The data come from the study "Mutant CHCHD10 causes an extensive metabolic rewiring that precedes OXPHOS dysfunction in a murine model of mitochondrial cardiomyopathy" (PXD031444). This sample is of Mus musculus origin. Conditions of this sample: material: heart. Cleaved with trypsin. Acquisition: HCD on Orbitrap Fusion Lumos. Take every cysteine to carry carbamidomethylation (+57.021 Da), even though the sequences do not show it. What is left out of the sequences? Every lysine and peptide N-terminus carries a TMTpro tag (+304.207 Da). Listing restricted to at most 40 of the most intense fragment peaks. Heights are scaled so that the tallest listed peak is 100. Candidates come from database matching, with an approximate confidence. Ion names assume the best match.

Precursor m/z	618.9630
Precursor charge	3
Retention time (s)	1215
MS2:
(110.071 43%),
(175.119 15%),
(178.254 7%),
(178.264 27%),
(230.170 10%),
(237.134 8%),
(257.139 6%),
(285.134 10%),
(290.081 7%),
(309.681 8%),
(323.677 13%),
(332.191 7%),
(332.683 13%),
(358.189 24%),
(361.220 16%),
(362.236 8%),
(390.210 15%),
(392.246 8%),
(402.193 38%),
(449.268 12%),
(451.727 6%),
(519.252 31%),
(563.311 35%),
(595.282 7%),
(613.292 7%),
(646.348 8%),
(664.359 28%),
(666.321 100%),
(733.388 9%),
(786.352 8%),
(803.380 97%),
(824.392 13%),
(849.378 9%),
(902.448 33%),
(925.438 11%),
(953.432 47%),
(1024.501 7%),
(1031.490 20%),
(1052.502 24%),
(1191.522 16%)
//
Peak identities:
- y1, 175.119
- y3, 390.210
- y4, 519.252
- y5, 666.321
- y6, 803.380
- y6^2, 402.193
- y7, 902.448
- y7^2, 451.727
- y8, 1031.490
- y9, 1191.522
- b1, 362.236
- b2, 449.268
- b3, 563.311
- b4, 664.359
- b5, 824.392
- b6, 953.432
- b7, 1052.502
- b8^2, 595.282
- y6-NH3, 786.352
- b4-H2O, 646.348
- a6, 925.438
- a7, 1024.501
- p-NH3^3, 613.292
- int(VH), 237.134
- int(HF-CO), 257.139
- int(HF), 285.134
- int(CE), 290.081
- immonium H, 110.071
Peptide candidates: {"GSNTCEVHFENTR": 0.99}
PTMs: only the fixed ones
Calculated monoisotopic mass: 1853.8651 Da
Backbone bonds with an ion: 11 of 12
From protein: Complex I assembly factor ACAD9, mitochondrial (Acad9, Q8JZN5)
Organism: Mus musculus
Measured neutral mass: 1853.867 Da
Stretches of unproven order: N11-T12